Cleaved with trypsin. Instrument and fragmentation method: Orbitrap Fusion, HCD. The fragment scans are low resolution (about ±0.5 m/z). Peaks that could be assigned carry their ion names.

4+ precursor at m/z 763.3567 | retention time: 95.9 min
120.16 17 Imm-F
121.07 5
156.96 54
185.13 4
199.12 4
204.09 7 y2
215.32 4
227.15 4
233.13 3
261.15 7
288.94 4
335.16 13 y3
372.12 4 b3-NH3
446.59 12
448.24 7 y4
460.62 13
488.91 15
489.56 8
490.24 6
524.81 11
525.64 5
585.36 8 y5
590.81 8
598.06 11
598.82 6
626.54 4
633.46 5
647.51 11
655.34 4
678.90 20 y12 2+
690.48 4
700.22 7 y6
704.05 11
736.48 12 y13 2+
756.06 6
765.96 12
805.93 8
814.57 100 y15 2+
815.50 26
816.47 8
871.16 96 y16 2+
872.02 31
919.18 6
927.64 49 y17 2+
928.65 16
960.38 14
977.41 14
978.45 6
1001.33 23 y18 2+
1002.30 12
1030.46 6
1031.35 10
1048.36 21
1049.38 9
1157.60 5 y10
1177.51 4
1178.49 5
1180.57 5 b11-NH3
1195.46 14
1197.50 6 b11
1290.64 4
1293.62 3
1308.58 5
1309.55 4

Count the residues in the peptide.
Length: 28 residues.

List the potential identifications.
{"QMEVCEVCGAFLIVGDAQSRVDDHLMGK": 0.99}

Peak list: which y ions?
y2, y3, y4, y5, y6, y10, y12, y13, y15, y16, y17 and y18.